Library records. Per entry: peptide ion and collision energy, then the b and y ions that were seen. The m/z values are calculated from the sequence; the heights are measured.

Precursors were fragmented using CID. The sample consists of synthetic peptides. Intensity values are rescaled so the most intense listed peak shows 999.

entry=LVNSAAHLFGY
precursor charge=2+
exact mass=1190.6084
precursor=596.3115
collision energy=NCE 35
953.520 / 999 <b9>
979.463 / 999 <y9>
239.103 / 460 <y2>
707.351 / 410 <y6>
806.452 / 310 <b8>
1010.542 / 280 <b10>
865.420 / 230 <y8>
490.235 / 210 <y9++>
778.388 / 200 <y7>
386.171 / 190 <y3>
636.314 / 170 <y5>
213.160 / 160 <b2>
505.775 / 120 <b10++>
182.081 / 100 <y1>
485.272 / 100 <b5>
693.368 / 90 <b7>
327.203 / 80 <b3>
539.769 / 70 <y10++>
477.264 / 60 <b9++>
499.255 / 60 <y4>
414.235 / 50 <b4>
556.309 / 50 <b6>
1078.532 / 30 <y10>
//

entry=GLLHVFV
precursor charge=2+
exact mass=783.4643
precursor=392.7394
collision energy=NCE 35
364.223 / 999 <y3>
667.393 / 979 <b6>
260.666 / 440 <b5++>
614.366 / 410 <y5>
334.200 / 350 <b6++>
118.086 / 130 <y1>
520.324 / 130 <b5>
265.155 / 110 <y2>
171.113 / 90 <b2>
421.256 / 40 <b4>
501.282 / 40 <y4>
727.450 / 40 <y6>
307.687 / 30 <y5++>
284.197 / 20 <b3>
211.132 / 10 <b4++>
251.145 / 10 <y4++>
//

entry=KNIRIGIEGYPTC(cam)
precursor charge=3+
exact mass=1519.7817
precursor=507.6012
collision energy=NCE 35
671.878 / 999 <b12++>
572.827 / 490 <b10++>
179.048 / 190 <y1>
377.149 / 150 <y3>
621.354 / 60 <b11++>
280.096 / 30 <y2>
462.785 / 30 <b8++>
491.296 / 20 <b9++>
696.851 / 20 <y12++>
398.264 / 10 <b7++>
597.234 / 10 <y5>
//

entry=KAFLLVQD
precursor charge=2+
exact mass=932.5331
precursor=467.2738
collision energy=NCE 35
672.444 / 999 <b6>
573.376 / 949 <b5>
361.172 / 689 <y3>
400.755 / 539 <b7++>
262.103 / 519 <y2>
800.503 / 470 <b7>
460.292 / 310 <b4>
336.726 / 220 <b6++>
587.340 / 110 <y5>
474.256 / 100 <y4>
347.208 / 70 <b3>
134.045 / 40 <y1>
200.139 / 20 <b2>
734.408 / 20 <y6>
//

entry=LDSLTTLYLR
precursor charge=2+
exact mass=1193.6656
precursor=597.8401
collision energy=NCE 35
766.446 / 999 <y6>
665.398 / 549 <y5>
451.266 / 470 <y3>
966.562 / 440 <y8>
564.350 / 230 <y4>
383.727 / 220 <y6++>
288.203 / 140 <y2>
744.414 / 140 <b7>
229.118 / 130 <b2>
879.530 / 130 <y7>
316.150 / 110 <b3>
530.282 / 100 <b5>
429.234 / 80 <b4>
483.785 / 70 <y8++>
907.477 / 70 <b8>
631.330 / 60 <b6>
1020.561 / 60 <b9>
1081.589 / 60 <y9>
175.119 / 20 <y1>
//

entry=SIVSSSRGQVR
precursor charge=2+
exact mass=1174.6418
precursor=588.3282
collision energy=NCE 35
1001.537 / 999 <b10>
459.267 / 856 <y4>
201.123 / 591 <b2>
488.270 / 428 <y9++>
717.389 / 387 <b7>
175.119 / 347 <y1>
902.469 / 285 <b9>
702.401 / 224 <y6>
300.192 / 204 <b3>
438.736 / 184 <y8++>
395.220 / 143 <y7++>
274.187 / 102 <y2>
351.704 / 102 <y6++>
561.288 / 102 <b6>
774.410 / 102 <b8>
975.533 / 102 <y9>
387.224 / 82 <b4>
474.256 / 82 <b5>
544.812 / 82 <y10++>
876.465 / 82 <y8>
402.246 / 61 <y3>
308.188 / 41 <y5++>
501.272 / 41 <b10++>
615.369 / 41 <y5>
789.433 / 41 <y7>
359.198 / 20 <b7++>
451.738 / 20 <b9++>
//

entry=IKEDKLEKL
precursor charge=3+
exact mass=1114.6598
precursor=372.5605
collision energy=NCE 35
501.795 / 999 <y8++>
502.324 / 609 <y4>
428.742 / 470 <b7++>
437.748 / 360 <y7++>
492.790 / 240 <b8++>
315.713 / 160 <y5++>
364.221 / 120 <b6++>
242.186 / 100 <b2>
251.665 / 100 <y4++>
307.679 / 70 <b5++>
389.239 / 70 <y3>
486.256 / 70 <b4>
614.351 / 60 <b5>
260.197 / 50 <y2>
132.102 / 40 <y1>
243.632 / 10 <b4++>
856.477 / 10 <b7>
//

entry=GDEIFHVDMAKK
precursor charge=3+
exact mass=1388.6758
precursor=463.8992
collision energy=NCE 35
488.258 / 999 <y8++>
609.321 / 566 <y10++>
544.800 / 400 <y9++>
415.182 / 166 <b4>
522.726 / 166 <b9++>
173.056 / 100 <b2>
302.098 / 67 <b3>
562.251 / 67 <b5>
592.312 / 67 <y5>
346.245 / 33 <y3>
477.285 / 33 <y4>
691.381 / 33 <y6>
//

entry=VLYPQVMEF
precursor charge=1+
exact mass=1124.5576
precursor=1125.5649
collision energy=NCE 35
750.349 / 999 <y6>
960.486 / 500 <b8>
913.412 / 360 <y7>
700.403 / 210 <b6>
831.443 / 210 <b7>
601.334 / 40 <b5>
525.238 / 20 <y4>
653.296 / 20 <y5>
//